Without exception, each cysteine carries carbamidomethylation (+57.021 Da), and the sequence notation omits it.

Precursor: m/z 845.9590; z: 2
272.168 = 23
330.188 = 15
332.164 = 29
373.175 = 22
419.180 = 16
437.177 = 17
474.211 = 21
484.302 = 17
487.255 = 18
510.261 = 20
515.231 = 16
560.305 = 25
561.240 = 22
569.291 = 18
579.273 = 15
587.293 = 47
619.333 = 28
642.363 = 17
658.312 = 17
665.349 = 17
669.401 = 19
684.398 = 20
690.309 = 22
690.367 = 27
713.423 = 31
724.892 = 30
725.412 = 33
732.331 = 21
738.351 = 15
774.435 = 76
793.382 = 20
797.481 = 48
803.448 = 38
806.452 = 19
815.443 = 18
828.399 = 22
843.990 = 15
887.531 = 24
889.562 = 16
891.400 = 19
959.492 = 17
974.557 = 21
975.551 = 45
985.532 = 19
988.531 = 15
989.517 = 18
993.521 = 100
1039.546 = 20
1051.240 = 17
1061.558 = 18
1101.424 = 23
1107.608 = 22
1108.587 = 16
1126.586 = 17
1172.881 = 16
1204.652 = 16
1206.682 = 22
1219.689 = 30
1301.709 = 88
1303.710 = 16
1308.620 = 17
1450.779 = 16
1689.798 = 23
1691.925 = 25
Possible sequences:
* IEFPVMSISGELQLK, 0.90
Elemental formula: C77H127N17O23S
Precursor error: +1.4 ppm
Bond coverage: 6 of 14
Protein: CD109 antigen (Cd109, Q8R422)
Residues: 432-446
Taxon: Mus musculus
Order not fixed by the main ion series: I1-E2, V5-M6, S9-K15
Annotation:
- y7, 774.435
- y8, 887.531
- y9, 974.557
- y11, 1204.652
- y12, 1301.709
- y13 2+, 724.892
- b4, 487.255
- y6-H2O, 669.401
- y12-H2O 2+, 642.363

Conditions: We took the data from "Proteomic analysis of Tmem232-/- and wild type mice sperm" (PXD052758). Sample from Mus musculus. The protease here was trypsin. Which instrument? timsTOF Pro. The peak lists were processed by MaxQuant, which moves fragments of known charge to their 1+ m/z.